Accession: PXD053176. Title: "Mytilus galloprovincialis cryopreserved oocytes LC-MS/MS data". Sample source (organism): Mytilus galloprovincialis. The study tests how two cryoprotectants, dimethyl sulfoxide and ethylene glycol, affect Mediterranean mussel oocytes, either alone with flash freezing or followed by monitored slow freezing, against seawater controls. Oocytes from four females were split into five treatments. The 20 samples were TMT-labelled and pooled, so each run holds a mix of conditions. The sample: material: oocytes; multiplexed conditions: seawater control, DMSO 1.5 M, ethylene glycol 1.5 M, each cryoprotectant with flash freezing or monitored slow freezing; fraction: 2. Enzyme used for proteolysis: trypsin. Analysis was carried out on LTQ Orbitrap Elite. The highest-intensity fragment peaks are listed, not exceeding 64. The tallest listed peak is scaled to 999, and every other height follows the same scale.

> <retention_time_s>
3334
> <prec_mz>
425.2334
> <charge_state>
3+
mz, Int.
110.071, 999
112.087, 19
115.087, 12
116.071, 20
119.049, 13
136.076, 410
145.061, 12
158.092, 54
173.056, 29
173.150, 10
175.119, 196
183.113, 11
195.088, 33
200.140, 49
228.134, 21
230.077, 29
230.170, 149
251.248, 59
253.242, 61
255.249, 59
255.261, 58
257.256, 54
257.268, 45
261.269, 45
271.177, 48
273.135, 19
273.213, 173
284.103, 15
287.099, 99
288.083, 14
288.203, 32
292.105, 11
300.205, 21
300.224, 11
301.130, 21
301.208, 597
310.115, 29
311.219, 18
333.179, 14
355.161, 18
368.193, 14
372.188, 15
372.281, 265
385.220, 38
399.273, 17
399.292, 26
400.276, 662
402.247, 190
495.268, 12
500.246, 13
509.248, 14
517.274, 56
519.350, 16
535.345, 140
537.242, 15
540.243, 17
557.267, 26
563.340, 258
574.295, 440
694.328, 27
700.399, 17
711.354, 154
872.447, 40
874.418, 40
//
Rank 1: [TMT6plex]-AVYHGDNLR
Reliability: 99%
Next best: -
Modified residues: a TMT 6/10/11-plex tag on the N-terminus
Formula: C53[13C]4H89N16[15N]O16
Precursor mass error: +0.5 ppm
Explained intensity: 88%
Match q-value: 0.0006
Order not shown by the fragments: none
Interpreted peaks:
* 175.119 = y1
* 288.203 = y2
* 402.247 = y3
* 517.274 = y4
* 574.295 = y5
* 711.354 = y6
* 874.418 = y7
* 301.208 = b1
* 400.276 = b2
* 563.340 = b3
* 700.399 = b4
* 872.447 = b6
* 158.092 = y1-NH3
* 271.177 = y2-NH3
* 385.220 = y3-NH3
* 500.246 = y4-NH3
* 557.267 = y5-NH3
* 694.328 = y6-NH3
* 273.213 = a1
* 372.281 = a2
* 535.345 = a3
* 145.061 = internal GD-CO
* 173.056 = internal GD
* 195.088 = internal HG
* 200.140 = internal NL-CO
* 228.134 = internal NL
* 230.077 = internal DN
* 273.135 = internal YH-CO
* 287.099 = internal GDN
* 301.130 = internal YH
* 310.115 = internal HGD
* 110.071 = imm(H)
* 112.087 = imm(R-NH3)
* 136.076 = imm(Y)
* 230.170 = whole tag